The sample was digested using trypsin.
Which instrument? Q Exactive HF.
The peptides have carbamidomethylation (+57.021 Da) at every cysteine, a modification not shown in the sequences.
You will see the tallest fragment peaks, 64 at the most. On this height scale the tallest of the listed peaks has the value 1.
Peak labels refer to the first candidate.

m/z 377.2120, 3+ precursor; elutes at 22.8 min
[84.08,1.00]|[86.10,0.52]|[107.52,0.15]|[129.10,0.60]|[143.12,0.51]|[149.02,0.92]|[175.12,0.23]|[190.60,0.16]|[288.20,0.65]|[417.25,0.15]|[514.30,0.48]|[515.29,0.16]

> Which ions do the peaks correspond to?
84.08 imm K-NH3; 288.20 y2; 86.10 imm L/I; 143.12 a2; 514.30 y4; 175.12 y1; 515.29 b5; 417.25 y3

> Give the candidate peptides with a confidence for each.
* AVKDTTPELR	0.99